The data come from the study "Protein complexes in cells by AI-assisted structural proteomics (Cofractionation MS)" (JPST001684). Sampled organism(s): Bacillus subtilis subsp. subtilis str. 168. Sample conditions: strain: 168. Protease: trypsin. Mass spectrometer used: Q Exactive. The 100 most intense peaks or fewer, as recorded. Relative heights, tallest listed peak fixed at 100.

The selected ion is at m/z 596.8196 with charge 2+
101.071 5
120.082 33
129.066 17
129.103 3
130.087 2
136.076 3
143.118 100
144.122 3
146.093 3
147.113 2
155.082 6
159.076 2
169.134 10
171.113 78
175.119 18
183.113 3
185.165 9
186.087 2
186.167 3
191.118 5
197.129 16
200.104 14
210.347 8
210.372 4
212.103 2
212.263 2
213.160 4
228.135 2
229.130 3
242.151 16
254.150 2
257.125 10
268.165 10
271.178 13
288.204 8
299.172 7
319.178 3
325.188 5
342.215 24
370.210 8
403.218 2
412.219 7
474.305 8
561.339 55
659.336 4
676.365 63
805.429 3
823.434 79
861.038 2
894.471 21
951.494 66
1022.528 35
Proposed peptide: GLAGAFN[+0.9840]SSVLR, 0.99
Mods: deamidation on N7 | Elemental formula: C52H85N15O17 | Mass error: -0.1 ppm | Intensity explained: 87% | Backbone bonds with an ion: 9 of 11 | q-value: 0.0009 | Taxon: Bacillus subtilis | Observed mass: 1191.625 Da | Order taken from the database: G1-L2, S9-V10
Matched peaks: [(101.071, "internal-AG-CO"), (120.082, "imm F"), (129.066, "internal-AG"), (143.118, "a2"), (144.122, "a2 M+1"), (171.113, "b2"), (175.119, "y1"), (185.165, "internal-VL-CO"), (186.167, "internal-VL-CO M+1"), (200.104, "internal-AGA"), (213.160, "internal-VL"), (242.151, "b3"), (271.178, "y2-NH3"), (288.204, "y2"), (299.172, "b4"), (342.215, "a5"), (370.210, "b5"), (403.218, "y7-H2O^2+"), (412.219, "y7^2+"), (474.305, "y4"), (561.339, "y5"), (659.336, "y6-NH3"), (676.365, "y6"), (805.429, "y7-H2O"), (823.434, "y7"), (894.471, "y8"), (951.494, "y9"), (1022.528, "y10")]